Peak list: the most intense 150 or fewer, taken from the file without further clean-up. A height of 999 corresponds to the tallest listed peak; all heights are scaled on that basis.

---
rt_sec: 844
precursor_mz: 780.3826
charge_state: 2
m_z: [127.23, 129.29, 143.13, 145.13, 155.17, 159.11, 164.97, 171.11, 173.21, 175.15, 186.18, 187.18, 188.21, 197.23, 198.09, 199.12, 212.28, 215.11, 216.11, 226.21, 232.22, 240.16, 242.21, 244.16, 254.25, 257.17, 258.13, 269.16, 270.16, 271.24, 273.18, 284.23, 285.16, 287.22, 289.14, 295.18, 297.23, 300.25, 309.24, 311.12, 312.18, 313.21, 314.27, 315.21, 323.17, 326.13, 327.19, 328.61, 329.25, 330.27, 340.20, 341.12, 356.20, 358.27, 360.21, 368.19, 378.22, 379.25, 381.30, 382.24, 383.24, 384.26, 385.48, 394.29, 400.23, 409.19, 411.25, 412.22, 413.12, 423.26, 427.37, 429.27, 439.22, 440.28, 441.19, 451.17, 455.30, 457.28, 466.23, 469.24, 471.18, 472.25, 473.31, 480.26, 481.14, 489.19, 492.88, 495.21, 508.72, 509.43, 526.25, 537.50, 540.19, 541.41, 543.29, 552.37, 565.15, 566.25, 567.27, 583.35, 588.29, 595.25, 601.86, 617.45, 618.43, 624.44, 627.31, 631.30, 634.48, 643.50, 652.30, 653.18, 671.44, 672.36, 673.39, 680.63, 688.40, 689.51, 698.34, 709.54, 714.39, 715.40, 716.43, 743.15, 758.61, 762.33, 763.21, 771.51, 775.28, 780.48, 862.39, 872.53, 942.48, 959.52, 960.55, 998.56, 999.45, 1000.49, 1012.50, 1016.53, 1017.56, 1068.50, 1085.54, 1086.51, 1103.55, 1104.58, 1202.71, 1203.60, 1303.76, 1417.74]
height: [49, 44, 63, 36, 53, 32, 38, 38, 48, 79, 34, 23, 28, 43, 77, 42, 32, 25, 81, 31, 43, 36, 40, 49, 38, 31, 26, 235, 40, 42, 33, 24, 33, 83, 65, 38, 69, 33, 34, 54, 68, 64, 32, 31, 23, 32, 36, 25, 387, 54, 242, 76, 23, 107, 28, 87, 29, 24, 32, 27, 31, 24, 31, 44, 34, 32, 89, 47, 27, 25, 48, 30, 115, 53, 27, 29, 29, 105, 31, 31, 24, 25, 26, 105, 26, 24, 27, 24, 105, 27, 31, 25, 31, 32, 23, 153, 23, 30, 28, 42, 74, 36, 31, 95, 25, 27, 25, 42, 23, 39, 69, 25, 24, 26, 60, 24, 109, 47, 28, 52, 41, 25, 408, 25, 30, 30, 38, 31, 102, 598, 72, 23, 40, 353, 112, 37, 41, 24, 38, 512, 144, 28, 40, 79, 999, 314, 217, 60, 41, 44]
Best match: AAGGTVSGPSSAC[+57.0215]KPGR, 99%
Elemental formula: C62H106N22O23S; Calculated monoisotopic mass: 1558.7522 Da; Error: -1.0 ppm; Share of listed intensity explained: 48%; Cleavages seen: 13 of 16; Source protein: E3 ubiquitin-protein ligase HECTD1 (HECTD1, Q9ULT8); Position in protein: 242-258; Protein's organism: Homo sapiens; Precursor neutral mass: 1558.751 Da; Specificity: one end was not made by the enzyme; Residues whose order the peaks leave open: C13-K14
Matched peaks: 143.13 b2+ | 175.15 y1+ | 232.22 y2+ | 257.17 b4+ | 312.18 y3-NH3+ | 329.25 y3+ | 340.20 b5-H2O+ | 358.27 b5+ | 429.27 a6+ | 439.22 b6-H2O+ | 457.28 b6+ or y4+ | 480.26 y9++ | 508.72 y10++ | 526.25 b7-H2O+ | 552.37 y11++ | 583.35 b8-H2O+ | 617.45 y5+ | 618.43 y5+ 13C | 688.40 y6+ | 689.51 y6+ 13C | 698.34 b9+ | 775.28 y7+ | 862.39 y8+ | 872.53 b11+ | 942.48 y9-NH3+ | 959.52 y9+ | 960.55 y9+ 13C | 998.56 y10-H2O+ | 1016.53 y10+ | 1017.56 y10+ 13C | 1103.55 y11+ | 1104.58 y11+ 13C | 1202.71 y12+ | 1303.76 y13+ | 1417.74 y15+

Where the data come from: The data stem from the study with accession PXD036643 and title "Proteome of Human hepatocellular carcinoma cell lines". Taxon: Homo sapiens. Sample conditions: run type: fraction series; strain: HCCLM3; material: cultured cells; health: hepatocellular carcinoma; medium: DMEM with 10% fetal bovine serum; extract: whole-cell lysate tryptic peptides, high-pH reversed-phase fractionated; fraction: 3. Digested with trypsin. Setup: Q Exactive HF, HCD. Expect fragment mass errors of up to 0.5 m/z.